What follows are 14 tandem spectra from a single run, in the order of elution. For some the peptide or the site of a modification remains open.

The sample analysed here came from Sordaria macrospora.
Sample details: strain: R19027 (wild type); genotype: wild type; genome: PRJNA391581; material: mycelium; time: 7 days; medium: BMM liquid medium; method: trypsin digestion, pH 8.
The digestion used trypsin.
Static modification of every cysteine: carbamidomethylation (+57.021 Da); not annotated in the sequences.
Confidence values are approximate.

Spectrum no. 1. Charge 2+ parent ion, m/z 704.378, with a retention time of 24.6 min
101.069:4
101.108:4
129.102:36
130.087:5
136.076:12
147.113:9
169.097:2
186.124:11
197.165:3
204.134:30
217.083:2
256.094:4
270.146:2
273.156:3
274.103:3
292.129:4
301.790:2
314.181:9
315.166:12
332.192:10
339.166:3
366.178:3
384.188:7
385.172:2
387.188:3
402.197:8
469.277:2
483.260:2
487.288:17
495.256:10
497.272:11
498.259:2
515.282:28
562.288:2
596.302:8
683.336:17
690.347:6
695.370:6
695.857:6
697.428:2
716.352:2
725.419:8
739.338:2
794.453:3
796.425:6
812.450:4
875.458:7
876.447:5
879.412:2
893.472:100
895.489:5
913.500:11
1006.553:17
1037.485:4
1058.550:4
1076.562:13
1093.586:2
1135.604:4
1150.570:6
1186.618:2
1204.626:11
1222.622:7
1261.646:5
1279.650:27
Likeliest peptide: KGSELPLSTYQGK
ID confidence: 99%
Could also be: none
Chemical formula: C62H102N16O21
Source protein: Glutathione peroxidase (SMACR_06594, A0A8S8ZXK0)
Neutral mass: 1406.741 Da
Explained peaks:
101.069,imm Q
101.108,a(1)
129.102,y(1)-H2O
130.087,y(1)-NH3
136.076,imm Y
147.113,y(1)
169.097,b(2)-NH3
186.124,b(2)
204.134,y(2)
217.083,internal-SE
256.094,internal-GSE-H2O
273.156,b(3)
274.103,internal-GSE
292.129,internal-YQ
314.181,y(3)-H2O
315.166,y(3)-NH3
332.192,y(3)
384.188,b(4)-H2O
385.172,b(4)-NH3
387.188,internal-GSEL
402.197,b(4)
487.288,a(5)
495.256,y(4)
497.272,b(5)-H2O
498.259,b(5)-NH3
515.282,b(5)
562.288,internal-PLSTY
596.302,y(5)
683.336,y(6)
690.347,internal-PLSTYQ
695.370,precursor-H2O^2
695.857,precursor-NH3^2
697.428,a(7)
725.419,b(7)
796.425,y(7)
812.450,b(8)
875.458,y(8)-H2O
876.447,y(8)-NH3
893.472,y(8)
895.489,b(9)-H2O
913.500,b(9)
1006.553,y(9)
1058.550,b(10)-H2O
1076.562,b(10)
1135.604,y(10)
1186.618,b(11)-H2O
1204.626,b(11)
1222.622,y(11)
1261.646,b(12)
1279.650,y(12)

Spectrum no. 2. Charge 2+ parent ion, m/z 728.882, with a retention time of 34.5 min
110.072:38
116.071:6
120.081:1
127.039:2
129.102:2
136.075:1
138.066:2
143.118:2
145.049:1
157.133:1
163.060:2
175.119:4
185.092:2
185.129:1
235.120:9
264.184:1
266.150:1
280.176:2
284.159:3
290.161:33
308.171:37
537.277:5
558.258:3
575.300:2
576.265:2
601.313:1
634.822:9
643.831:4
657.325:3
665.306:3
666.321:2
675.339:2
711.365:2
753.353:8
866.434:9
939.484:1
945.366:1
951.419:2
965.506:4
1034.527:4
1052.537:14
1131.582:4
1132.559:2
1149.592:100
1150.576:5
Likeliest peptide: GIHPSVISESFQR
ID confidence: 99%
Could also be: none
Chemical formula: C64H101N19O20
Source protein: T-complex protein 1 subunit delta (SMACR_00605, A0A8S8ZHD3)
Neutral mass: 1455.749 Da
Explained peaks:
110.072,imm H
120.081,imm F
143.118,a(2)
175.119,y(1)
185.092,internal-PS
235.120,internal-HP
266.150,internal-PSV-H2O
280.176,a(3)
284.159,internal-PSV
290.161,b(3)-H2O
308.171,b(3)
537.277,y(4)
575.300,y(10)^2
634.822,y(11)-H2O^2
643.831,y(11)^2
666.321,y(5)
753.353,y(6)
866.434,y(7)
965.506,y(8)
1034.527,y(9)-H2O
1052.537,y(9)
1131.582,y(10)-H2O
1132.559,y(10)-NH3
1149.592,y(10)

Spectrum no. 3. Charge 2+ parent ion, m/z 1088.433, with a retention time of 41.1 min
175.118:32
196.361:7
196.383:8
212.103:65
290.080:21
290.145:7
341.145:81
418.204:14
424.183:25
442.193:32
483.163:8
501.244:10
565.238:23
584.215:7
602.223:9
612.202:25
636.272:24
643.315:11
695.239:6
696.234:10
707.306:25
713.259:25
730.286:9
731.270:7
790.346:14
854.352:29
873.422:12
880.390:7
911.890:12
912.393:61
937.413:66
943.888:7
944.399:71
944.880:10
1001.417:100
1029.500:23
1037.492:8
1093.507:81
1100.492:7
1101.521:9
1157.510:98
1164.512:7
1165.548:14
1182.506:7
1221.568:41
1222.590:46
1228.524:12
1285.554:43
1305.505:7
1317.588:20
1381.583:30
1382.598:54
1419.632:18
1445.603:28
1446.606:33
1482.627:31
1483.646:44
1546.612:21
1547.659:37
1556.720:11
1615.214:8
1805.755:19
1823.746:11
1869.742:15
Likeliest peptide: ECPNETCGAGVFM[Oxidation]AAM[Oxidation]QDR
ID confidence: 99%
Could also be: none
Chemical formula: C85H134N26O33S4
Source protein: Ubiquitin-like domain-containing protein (SMACR_06073, A0A8S8ZHF3)
Neutral mass: 2174.851 Da
Explained peaks:
175.118,y(1)
290.080,b(2)
290.145,y(2)
341.145,internal-PNE
418.204,y(3)
442.193,internal-PNET
483.163,b(4)-H2O
501.244,y(4)-CH4SO
565.238,y(4)
602.223,internal-PNETC
612.202,b(5)-H2O
636.272,y(5)
643.315,y(6)-CH4SO
707.306,y(6)
713.259,b(6)-H2O
731.270,b(6)
790.346,y(7)-CH4SO
854.352,y(7)
911.890,y(17)-CH4SO^2
937.413,y(8)-CH4SO
943.888,y(17)^2
1001.417,y(8)
1093.507,y(10)-CH4SO
1100.492,y(9)
1157.510,y(10)
1221.568,y(12)-CH4SO
1228.524,y(11)
1285.554,y(12)
1305.505,b(12)-NH3
1445.603,y(13)
1446.606,y(13) M+1
1869.742,y(17)-NH3

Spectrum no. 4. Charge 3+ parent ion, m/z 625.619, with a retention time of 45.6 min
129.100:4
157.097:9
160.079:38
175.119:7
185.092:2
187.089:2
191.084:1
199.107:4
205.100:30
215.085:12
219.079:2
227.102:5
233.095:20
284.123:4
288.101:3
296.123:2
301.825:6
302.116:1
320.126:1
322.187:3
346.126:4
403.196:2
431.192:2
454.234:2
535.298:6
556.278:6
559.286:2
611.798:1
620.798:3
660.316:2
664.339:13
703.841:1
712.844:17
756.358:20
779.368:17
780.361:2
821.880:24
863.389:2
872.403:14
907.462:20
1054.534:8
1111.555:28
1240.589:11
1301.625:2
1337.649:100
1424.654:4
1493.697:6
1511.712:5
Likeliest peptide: MTMSSPEGFKDENVFR
ID confidence: 99%
Could also be: none
Chemical formula: C80H123N21O27S2
Source protein: glucokinase (SMACR_01265, A0A8S8ZXR2)
Neutral mass: 1873.835 Da
Explained peaks:
157.097,internal-SP-CO
175.119,y(1)
185.092,internal-SP
191.084,internal-MS-CO
199.107,internal-PE-CO
205.100,a(2)
215.085,b(2)-H2O
219.079,internal-MS
227.102,internal-PE
233.095,b(2)
284.123,internal-PEG
302.116,internal-TMS-H2O
320.126,internal-TMS
322.187,y(2)
346.126,b(3)-H2O
431.192,internal-PEGF
454.234,y(7)^2
535.298,y(4)
556.278,y(9)^2
559.286,internal-PEGFK
611.798,y(10)-H2O^2
620.798,y(10)^2
660.316,y(11)-H2O^2
664.339,y(5)
703.841,y(12)-H2O^2
712.844,y(12)^2
756.358,y(13)^2
779.368,y(6)
821.880,y(14)^2
872.403,y(15)^2
907.462,y(7)
1054.534,y(8)
1111.555,y(9)
1240.589,y(10)
1337.649,y(11)
1493.697,y(13)-H2O
1511.712,y(13)

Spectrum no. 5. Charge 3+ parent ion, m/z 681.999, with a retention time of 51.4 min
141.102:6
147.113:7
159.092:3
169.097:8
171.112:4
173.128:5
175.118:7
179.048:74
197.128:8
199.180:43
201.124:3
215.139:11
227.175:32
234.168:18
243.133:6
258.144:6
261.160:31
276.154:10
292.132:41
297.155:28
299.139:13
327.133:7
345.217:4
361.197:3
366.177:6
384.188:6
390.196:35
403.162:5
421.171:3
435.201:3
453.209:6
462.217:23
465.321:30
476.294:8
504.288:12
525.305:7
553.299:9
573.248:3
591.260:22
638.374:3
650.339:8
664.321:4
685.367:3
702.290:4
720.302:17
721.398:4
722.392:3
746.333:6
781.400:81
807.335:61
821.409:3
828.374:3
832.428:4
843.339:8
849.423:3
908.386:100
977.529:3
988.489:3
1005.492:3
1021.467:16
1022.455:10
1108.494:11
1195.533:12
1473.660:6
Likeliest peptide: LLYYPAQSSITSEEGEEK
ID confidence: 99%
Could also be: none
Chemical formula: C90H138N20O34
Source protein: Fe2OG dioxygenase domain-containing protein (SMACR_04050, A0A8S8ZRS4)
Neutral mass: 2042.975 Da
Explained peaks:
141.102,internal-PA-CO
147.113,y(1)
169.097,internal-PA
173.128,internal-SI-CO
197.128,internal-IT-H2O
199.180,a(2)
201.124,internal-SI
215.139,internal-IT
227.175,b(2)
258.144,y(2)-H2O
276.154,y(2)
297.155,internal-PAQ
299.139,internal-YY-CO
327.133,internal-YY
384.188,internal-PAQS
462.217,y(4)
525.305,a(4)
553.299,b(4)
573.248,y(5)-H2O
591.260,y(5)
702.290,y(6)-H2O
720.302,y(6)
721.398,b(6)
746.333,y(14)^2
807.335,y(7)
832.428,b(7)-NH3
908.386,y(8)
1005.492,b(9)-H2O
1021.467,y(9)
1108.494,y(10)
1195.533,y(11)
1473.660,y(14)-H2O

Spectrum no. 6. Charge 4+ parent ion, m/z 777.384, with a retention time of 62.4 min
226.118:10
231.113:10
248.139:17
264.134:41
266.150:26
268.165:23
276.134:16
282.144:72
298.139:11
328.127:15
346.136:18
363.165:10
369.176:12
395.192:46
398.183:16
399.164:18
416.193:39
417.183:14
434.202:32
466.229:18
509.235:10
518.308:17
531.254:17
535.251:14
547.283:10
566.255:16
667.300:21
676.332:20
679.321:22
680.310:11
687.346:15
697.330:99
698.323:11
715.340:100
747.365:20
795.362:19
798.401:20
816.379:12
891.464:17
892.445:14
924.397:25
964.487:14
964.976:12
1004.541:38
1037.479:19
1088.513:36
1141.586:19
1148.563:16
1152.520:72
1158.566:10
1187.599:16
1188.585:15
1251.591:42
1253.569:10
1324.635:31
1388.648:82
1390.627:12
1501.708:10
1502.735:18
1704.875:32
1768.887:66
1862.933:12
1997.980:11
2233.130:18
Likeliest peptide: QFSAPPSPPAEASAPAVIHVDIEQTGTGGM[Oxidation]K
ID confidence: 99%
Could also be: none
Chemical formula: C135H212N36O46S
Source protein: Lccl domain-containing protein (SMACR_05177, A0A8S8ZSJ7)
Neutral mass: 3105.507 Da
Explained peaks:
248.139,a(2)
264.134,internal-PPS-H2O
266.150,internal-APP
268.165,internal-PAV
276.134,b(2)
282.144,internal-PPS
298.139,internal-PAE
346.136,b(3)-NH3
363.165,b(3)
369.176,internal-PAEA
395.192,internal-PPAE
398.183,y(8)^2
416.193,b(4)-H2O
417.183,b(4)-NH3
434.202,b(4)
466.229,internal-PPAEA
509.235,y(5)
518.308,internal-PAVIH
531.254,b(5)
547.283,internal-PPSPPA
566.255,y(6)
667.300,y(7)
687.346,a(7)
697.330,b(7)-H2O
698.323,b(7)-NH3
715.340,b(7)
795.362,y(8)
924.397,y(9)
1037.479,y(10)
1088.513,y(11)-CH4SO
1152.520,y(11)
1187.599,y(24)-H2O^2
1251.591,y(12)
1324.635,y(13)-CH4SO
1388.648,y(13)
1501.708,y(14)
1704.875,y(17)-CH4SO
1768.887,y(17)
1997.980,y(20)

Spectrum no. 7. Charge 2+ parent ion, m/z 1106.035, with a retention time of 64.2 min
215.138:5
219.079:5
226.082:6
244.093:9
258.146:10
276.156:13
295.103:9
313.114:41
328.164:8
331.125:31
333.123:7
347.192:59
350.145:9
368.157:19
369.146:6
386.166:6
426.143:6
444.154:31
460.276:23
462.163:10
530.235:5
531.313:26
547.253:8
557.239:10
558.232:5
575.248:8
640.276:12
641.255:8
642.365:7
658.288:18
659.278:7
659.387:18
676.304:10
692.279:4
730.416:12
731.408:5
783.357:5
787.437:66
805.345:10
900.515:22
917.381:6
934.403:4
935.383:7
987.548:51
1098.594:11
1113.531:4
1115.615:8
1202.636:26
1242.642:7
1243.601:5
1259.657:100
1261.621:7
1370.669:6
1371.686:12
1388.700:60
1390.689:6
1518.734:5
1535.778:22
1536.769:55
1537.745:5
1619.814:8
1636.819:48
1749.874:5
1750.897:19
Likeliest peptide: ENSMLTFEGSQSLGAQAIAEK
ID confidence: 99%
Could also be: none
Chemical formula: C93H151N25O35S
Source protein: Nuclear transport factor 2 (SMACR_03394, A0A8S8ZU32)
Neutral mass: 2210.055 Da
Explained peaks:
215.138,internal-LT
219.079,internal-SM
226.082,b(2)-H2O
244.093,b(2)
258.146,y(2)-H2O
276.156,y(2)
313.114,b(3)-H2O
328.164,internal-GAQA
331.125,b(3)
333.123,internal-NSM
347.192,y(3)
444.154,b(4)-H2O
460.276,y(4)
462.163,b(4)
531.313,y(5)
547.253,a(5)
557.239,b(5)-H2O
575.248,b(5)
658.288,b(6)-H2O
730.416,y(7)
787.437,y(8)
900.515,y(9)
934.403,b(8)-H2O
935.383,b(8)-NH3
987.548,y(10)
1115.615,y(11)
1202.636,y(12)
1242.642,y(13)-NH3
1259.657,y(13)
1371.686,y(14)-NH3
1388.700,y(14)
1518.734,y(15)-NH3
1535.778,y(15)
1636.819,y(16)

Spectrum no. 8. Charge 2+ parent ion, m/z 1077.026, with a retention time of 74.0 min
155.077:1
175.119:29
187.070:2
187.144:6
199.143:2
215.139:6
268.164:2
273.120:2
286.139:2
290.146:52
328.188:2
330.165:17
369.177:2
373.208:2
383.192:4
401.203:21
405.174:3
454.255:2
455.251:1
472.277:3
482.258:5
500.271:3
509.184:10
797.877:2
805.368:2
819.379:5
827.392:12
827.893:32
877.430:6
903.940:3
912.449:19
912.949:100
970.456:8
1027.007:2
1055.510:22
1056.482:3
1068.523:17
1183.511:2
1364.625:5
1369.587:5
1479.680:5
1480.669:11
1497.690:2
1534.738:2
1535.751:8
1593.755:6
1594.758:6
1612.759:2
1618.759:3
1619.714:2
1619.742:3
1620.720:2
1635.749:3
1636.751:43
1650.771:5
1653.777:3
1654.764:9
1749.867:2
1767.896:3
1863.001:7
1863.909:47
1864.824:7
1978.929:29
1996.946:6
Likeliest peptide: TLDAVPGLWQSYFNRDDR
ID confidence: 90%
Could also be: none
Chemical formula: C96H141N27O30
Source protein: Glutaminase GtaA (SMACR_06286, A0A8S8ZZ04)
Neutral mass: 2152.037 Da
Explained peaks:
175.119,y(1)
187.070,internal-DA
187.144,a(2)
215.139,b(2)
268.164,internal-AVP
273.120,y(2)-NH3
286.139,internal-DAV
290.146,y(2)
330.165,b(3)
373.208,a(4)
383.192,b(4)-H2O
401.203,b(4)
405.174,y(3)
472.277,a(5)
482.258,b(5)-H2O
500.271,b(5)
827.392,y(13)^2
903.940,y(15)-NH3^2
912.449,y(15)^2
1183.511,y(9)-NH3
1369.587,y(10)-NH3
1636.751,y(13)-NH3
1653.777,y(13)
1863.909,b(16)
1978.929,b(17)

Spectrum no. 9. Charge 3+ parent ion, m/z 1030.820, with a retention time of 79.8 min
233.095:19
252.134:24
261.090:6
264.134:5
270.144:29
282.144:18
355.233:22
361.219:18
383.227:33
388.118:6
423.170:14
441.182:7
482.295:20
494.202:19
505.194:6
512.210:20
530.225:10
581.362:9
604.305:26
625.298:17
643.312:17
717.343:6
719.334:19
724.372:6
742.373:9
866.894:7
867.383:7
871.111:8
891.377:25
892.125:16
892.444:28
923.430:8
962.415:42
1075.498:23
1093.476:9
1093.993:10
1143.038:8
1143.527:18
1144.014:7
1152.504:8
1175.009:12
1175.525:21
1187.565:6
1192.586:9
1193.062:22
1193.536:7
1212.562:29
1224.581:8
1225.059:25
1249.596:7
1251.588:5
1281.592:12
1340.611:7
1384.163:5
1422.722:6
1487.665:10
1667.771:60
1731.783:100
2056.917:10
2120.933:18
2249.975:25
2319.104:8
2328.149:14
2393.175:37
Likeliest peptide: EMPTAIVVEEM[Oxidation]IPM[Oxidation]FQHLAGDDQDSVR
ID confidence: 90%
Could also be: none
Chemical formula: C131H208N34O46S3
Source protein: Protein phosphatase PP2A regulatory subunit A (SMACR_01919, A0A8S8ZHQ9)
Neutral mass: 3089.438 Da
Explained peaks:
233.095,a(2)
252.134,internal-PTA-H2O
261.090,b(2)
270.144,internal-PTA
361.219,y(3)
383.227,internal-PTAI
423.170,internal-M[Oxidation]FQ
441.182,b(4)-H2O
482.295,internal-PTAIV
505.194,internal-VEEM[Oxidation]
512.210,b(5)-H2O
530.225,b(5)
581.362,internal-PTAIVV
604.305,y(5)
625.298,b(6)-H2O
643.312,b(6)
719.334,y(6)
724.372,b(7)-H2O
742.373,b(7)
891.377,y(8)
962.415,y(9)
1075.498,y(10)
1175.009,y(20)^2
1212.562,y(11)
1224.581,y(21)^2
1340.611,y(12)
1487.665,y(13)
1667.771,y(15)-CH4SO
1731.783,y(15)
2120.933,y(18)
2249.975,y(19)

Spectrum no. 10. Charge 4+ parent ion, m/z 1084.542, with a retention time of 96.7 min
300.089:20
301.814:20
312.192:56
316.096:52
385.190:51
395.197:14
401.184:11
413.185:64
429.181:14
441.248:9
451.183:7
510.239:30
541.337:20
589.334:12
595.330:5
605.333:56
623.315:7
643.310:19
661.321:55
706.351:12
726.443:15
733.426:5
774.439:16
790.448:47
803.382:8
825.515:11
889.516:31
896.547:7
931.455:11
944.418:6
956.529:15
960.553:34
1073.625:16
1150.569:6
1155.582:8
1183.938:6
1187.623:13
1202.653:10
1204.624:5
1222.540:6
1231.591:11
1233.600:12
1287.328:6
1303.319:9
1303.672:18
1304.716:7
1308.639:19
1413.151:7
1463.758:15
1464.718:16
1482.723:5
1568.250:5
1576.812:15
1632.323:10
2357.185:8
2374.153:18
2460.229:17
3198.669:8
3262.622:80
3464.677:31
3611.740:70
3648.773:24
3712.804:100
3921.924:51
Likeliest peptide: [Gln->pyro-Glu]-QGMLPLTFSDPADYDKLSPEDKVDILCTELAVGKPITM[Oxidation]K
ID confidence: 90%
Could also be: none
Chemical formula: C192H308N44O63S3
Source protein: Aconitate hydratase, mitochondrial (SMACR_03518, A0A8S9A201)
Neutral mass: 4334.139 Da
Explained peaks:
312.192,internal-PLT
385.190,a(4)
395.197,y(3)
413.185,b(4)
451.183,internal-TFSD
510.239,b(5)
541.337,y(5)-CH4SO
595.330,a(6)
605.333,y(5)
623.315,b(6)
661.321,internal-PLTFSD
706.351,b(7)-H2O
733.426,y(6)
790.448,y(7)
825.515,y(8)-CH4SO
889.516,y(8)
960.553,y(9)
1073.625,y(10)
1155.582,y(31)^3
1204.624,y(32)^3
1463.758,y(13)
2460.229,y(22)
3198.669,y(29)-CH4SO
3262.622,y(29)
3464.677,y(31)
3611.740,y(32)
3712.804,y(33)

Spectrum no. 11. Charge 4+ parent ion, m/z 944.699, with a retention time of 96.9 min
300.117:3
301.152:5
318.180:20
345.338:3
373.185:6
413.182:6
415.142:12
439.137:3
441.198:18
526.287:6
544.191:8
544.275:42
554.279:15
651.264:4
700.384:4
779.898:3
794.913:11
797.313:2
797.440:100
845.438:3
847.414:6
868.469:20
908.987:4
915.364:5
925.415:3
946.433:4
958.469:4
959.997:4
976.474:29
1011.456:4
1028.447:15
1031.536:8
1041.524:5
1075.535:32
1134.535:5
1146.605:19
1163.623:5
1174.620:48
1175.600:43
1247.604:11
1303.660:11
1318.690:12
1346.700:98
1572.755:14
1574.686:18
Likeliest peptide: YRDELGIEVVPFQM[Oxidation]MTYLPDSDEYAPVDEIPK
ID confidence: 45%
Could also be: YRDELGIEVVPFQMM[Oxidation]TYLPDSDEYAPVDEIPK (prob. 45%)
The site of the modification is ambiguous.
Source protein: Sulfate adenylyltransferase (MET3, A0A8S8ZFK8)
Neutral mass: 3774.767 Da
Explained peaks (best match):
300.117,internal-PDS
373.185,internal-PFQ
415.142,internal-PDSD
441.198,internal-PVDE
554.279,internal-PVDEI
651.264,internal-PFQM[Oxidation]M
700.384,y(6)
797.440,y(7)
847.414,b(14)^2
868.469,y(8)
958.469,b(8)-H2O
976.474,b(8)
1031.536,y(9)
1075.535,b(9)
1146.605,a(10)
1174.620,b(10)

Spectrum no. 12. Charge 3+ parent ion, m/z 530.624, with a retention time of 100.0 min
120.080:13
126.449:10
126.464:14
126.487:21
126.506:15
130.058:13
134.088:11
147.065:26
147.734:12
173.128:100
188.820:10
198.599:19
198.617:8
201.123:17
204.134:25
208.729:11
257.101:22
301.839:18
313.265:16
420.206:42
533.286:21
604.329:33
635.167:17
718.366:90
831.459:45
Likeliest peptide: SLSALGMVINALTDGK
ID confidence: 90%
Could also be: none
Chemical formula: C68H120N18O23S
Source protein: Kinesin-like protein (SMACR_04781, A0A8S9A8R2)
Neutral mass: 1588.850 Da
Explained peaks:
173.128,a(2)
201.123,b(2)
204.134,y(2)
420.206,y(4)
533.286,y(5)
604.329,y(6)
718.366,y(7)
831.459,y(8)

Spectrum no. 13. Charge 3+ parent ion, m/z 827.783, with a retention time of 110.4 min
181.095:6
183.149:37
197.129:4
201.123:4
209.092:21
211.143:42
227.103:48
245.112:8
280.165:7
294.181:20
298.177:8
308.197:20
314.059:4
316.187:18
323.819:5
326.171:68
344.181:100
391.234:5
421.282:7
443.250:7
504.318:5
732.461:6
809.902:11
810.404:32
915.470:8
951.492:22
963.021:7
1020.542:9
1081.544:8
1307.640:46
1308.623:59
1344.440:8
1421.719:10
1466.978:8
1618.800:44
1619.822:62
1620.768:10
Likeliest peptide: [Acetyl]-TTVVPLPLPTLPEGWTAEKDFK
ID confidence: 90%
Could also be: none
Chemical formula: C117H181N25O34
Source protein: J domain-containing protein (SMACR_01211, A0A8S8ZQ27)
Neutral mass: 2480.327 Da
Explained peaks:
183.149,internal-PL-CO
197.129,internal-VP
201.123,internal-TV
211.143,internal-PL
227.103,b(2)-H2O
245.112,b(2)
294.181,y(2)
308.197,internal-PLP
316.187,a(3)
326.171,b(3)-H2O
344.181,b(3)
421.282,internal-PLPL
443.250,b(4)
809.902,y(14)^2
963.021,y(17)-NH3^2
1081.544,y(9)
1307.640,y(11)
1618.800,y(14)

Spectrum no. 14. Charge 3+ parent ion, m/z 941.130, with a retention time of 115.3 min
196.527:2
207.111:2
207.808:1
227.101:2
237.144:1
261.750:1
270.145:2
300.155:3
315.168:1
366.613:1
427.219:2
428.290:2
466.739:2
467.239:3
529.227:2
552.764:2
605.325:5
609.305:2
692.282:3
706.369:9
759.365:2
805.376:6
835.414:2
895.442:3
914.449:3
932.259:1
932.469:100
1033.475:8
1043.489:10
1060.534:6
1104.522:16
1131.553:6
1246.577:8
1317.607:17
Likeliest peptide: YAGDVADIVEALSSLADAQPETGSGSGLK
ID confidence: 90%
Could also be: none
Chemical formula: C120H193N31O47
Source protein: Glycoside hydrolase family 125 protein (SMACR_07631, A0A8S8ZT88)
Neutral mass: 2820.368 Da
Explained peaks:
207.111,a(2)
227.101,internal-PE
300.155,internal-ADI
466.739,y(10)^2
529.227,internal-PETGSG
605.325,y(7)
692.282,b(7)
706.369,y(8)
759.365,y(16)^2
805.376,b(8)
835.414,y(9)
914.449,y(10)-H2O
932.469,y(10)
1033.475,b(10)
1043.489,y(11)-NH3
1060.534,y(11)
1104.522,b(11)
1131.553,y(12)
1246.577,y(13)
1317.607,y(14)